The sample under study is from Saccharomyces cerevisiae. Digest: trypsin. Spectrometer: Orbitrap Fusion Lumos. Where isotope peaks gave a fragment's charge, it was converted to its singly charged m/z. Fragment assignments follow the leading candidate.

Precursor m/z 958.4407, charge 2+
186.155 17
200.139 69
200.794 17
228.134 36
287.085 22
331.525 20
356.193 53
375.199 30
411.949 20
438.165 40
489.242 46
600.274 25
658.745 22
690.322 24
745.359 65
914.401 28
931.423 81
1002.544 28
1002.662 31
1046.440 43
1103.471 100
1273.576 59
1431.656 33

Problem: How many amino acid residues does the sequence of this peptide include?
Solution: 19 amino acid residues.

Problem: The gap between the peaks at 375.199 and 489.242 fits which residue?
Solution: Difference 114.043, in line with asparagine (N) (residue mass 114.043).

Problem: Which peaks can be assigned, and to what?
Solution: 200.139 -> a2, 228.134 -> b2, 356.193 -> b3, 375.199 -> y3, 489.242 -> y4, 600.274 -> y5-NH3, 745.359 -> y7, 914.401 -> y9-NH3, 931.423 -> y9, 1103.471 -> y11, 1273.576 -> y13, 1431.656 -> y15

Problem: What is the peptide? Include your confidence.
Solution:
1. NLQEGTGLGDGEGAQNNNK 0.99

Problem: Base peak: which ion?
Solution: m/z 1103.471 is assigned as y11, that is, the last 11 residues (GDGEGAQNNNK), charge 1+.